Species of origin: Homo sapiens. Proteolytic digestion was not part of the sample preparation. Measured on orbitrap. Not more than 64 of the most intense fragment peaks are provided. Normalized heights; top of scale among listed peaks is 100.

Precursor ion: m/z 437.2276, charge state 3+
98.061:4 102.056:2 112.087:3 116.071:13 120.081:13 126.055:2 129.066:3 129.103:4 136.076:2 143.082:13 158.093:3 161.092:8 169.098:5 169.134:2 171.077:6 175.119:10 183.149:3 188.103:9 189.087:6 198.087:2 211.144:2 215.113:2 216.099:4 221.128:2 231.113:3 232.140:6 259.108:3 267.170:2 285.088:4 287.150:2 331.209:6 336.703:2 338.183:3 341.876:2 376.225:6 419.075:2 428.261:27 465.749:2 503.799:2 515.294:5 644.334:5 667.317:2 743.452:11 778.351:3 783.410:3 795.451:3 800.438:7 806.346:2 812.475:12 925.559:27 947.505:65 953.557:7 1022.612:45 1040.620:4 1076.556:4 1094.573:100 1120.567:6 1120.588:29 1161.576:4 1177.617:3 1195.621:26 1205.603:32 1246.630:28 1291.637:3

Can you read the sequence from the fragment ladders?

The precursor, m/z 437.2276 with charge state 3+, has neutral mass 1308.661 Da.

Reading from the C-terminal end, the y series starts at water plus a proton (19.018):
y1 175.119: +156.101 = R
y2 232.140: +57.021 = G
y3 331.209: +99.069 = V
y4 428.261: +97.052 = P
y5 515.294: +87.033 = S
y6 644.334: +129.040 = E
y7 800.438: +156.104 = R
y8 947.505: +147.067 = F
y9 1094.573: +147.068 = F
y10 1195.621: +101.048 = T
Delta mass, final y ion to intact peptide (MH+): 114.05 = N

Result: NTFFRESPVGR, 1308.657 Da (calculated).

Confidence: 99%
Annotation: 102.056 immonium E, 112.087 immonium R-NH3, 120.081 immonium F, 158.093 y1-NH3, 175.119 y1, 188.103 a2, 198.087 b2-H2O, 215.113 y2-NH3, 216.099 b2, 232.140 y2, 331.209 y3, 428.261 y4, 515.294 y5, 644.334 y6, 778.351 b6-NH3, 783.410 y7-NH3, 800.438 y7, 947.505 y8, 1076.556 y9-H2O, 1094.573 y9, 1177.617 y10-H2O, 1195.621 y10